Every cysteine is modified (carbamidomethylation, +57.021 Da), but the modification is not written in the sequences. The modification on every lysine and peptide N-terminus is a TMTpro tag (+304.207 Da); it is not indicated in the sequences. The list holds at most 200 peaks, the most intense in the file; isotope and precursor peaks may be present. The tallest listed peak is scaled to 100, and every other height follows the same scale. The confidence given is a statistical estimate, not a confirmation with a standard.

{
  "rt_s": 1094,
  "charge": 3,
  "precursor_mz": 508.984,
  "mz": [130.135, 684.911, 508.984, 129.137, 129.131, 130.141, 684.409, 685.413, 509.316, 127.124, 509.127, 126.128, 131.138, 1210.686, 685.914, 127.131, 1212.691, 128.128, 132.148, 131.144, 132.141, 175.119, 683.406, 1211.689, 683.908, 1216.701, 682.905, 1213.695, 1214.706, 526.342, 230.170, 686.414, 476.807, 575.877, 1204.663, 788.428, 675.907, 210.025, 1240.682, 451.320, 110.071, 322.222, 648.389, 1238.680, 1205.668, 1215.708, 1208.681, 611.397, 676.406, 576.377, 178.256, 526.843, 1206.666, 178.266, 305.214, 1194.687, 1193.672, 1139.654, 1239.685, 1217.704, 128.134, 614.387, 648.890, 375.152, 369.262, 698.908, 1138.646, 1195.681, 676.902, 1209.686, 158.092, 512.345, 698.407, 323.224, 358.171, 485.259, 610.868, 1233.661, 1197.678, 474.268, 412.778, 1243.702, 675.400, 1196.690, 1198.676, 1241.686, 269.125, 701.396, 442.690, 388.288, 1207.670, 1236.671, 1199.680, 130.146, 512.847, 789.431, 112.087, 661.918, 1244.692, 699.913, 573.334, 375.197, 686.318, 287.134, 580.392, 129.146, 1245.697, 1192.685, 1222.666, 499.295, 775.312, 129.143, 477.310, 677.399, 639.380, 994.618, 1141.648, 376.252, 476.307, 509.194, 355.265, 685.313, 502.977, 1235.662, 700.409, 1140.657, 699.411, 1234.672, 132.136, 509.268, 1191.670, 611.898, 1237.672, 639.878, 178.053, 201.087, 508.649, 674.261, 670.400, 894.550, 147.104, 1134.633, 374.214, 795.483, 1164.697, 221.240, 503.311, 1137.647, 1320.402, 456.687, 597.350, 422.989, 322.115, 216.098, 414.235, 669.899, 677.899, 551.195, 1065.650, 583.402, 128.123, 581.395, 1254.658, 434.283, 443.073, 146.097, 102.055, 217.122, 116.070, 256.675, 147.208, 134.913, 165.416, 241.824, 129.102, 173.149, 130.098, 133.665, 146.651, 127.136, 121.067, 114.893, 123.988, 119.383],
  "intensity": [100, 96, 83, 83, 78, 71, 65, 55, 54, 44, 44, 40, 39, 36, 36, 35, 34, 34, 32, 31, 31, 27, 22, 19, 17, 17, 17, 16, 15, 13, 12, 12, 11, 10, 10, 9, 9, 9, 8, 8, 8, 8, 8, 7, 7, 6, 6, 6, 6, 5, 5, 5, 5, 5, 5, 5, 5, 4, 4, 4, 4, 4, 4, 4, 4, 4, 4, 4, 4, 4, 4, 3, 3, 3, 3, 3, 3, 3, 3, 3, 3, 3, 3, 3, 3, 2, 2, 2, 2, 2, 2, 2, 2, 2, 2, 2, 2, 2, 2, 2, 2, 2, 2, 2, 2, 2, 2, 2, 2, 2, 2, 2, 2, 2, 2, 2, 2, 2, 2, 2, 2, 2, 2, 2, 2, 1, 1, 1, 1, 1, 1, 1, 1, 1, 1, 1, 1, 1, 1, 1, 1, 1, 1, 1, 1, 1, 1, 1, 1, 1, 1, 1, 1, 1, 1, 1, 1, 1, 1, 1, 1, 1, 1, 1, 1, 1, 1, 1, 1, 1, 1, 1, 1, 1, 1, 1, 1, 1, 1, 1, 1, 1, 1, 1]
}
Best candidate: KSQVVAER
Probability correct: 99%
Other contenders: none close
Formula: C54[13C]14H119N15[15N]4O19
Monoisotopic mass: 1523.9281 Da
Protein match: Coronin-6 (Coro6, Q920M5)
Order not fixed by the main ion series: none
Identified fragments: reporter = 130.14, parent³⁺ = 508.98, reporter = 129.14, reporter = 129.13, reporter = 130.14, reporter = 127.12, reporter = 126.13, reporter = 131.14, reporter = 127.13, reporter = 128.13, reporter = 132.15, reporter = 131.14, reporter = 132.14, y1 = 175.12, b4²⁺ = 526.34, b3²⁺ = 476.81, b5²⁺ = 575.88, y7 = 788.43, b6²⁺ = 611.40, b5²⁺ iso1 = 576.38, b4²⁺ iso1 = 526.84, whole tag = 305.21, reporter = 128.13, b1²⁺ = 369.26, y1-NH3 = 158.09, y3-NH3 = 358.17, y4 = 474.27, b2²⁺ = 412.78, y6 = 701.40, reporter = 130.15, y7 iso1 = 789.43, imm R-NH3 = 112.09, y5 = 573.33, y3 = 375.20, y2-NH3 = 287.13, reporter = 129.15, reporter = 129.14, b3²⁺ iso1 = 477.31, parent-H2O³⁺ = 502.98, reporter = 132.14, b6²⁺ iso1 = 611.90, parent-H2O³⁺ iso1 = 503.31, reporter = 128.12, imm E = 102.06, reporter = 127.14

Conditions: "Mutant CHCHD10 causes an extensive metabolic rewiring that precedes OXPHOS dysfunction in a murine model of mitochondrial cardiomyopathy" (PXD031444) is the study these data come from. The sample was obtained from Mus musculus. The proteins were cleaved with trypsin. Precursors were fragmented using HCD; instrument: Orbitrap Fusion Lumos.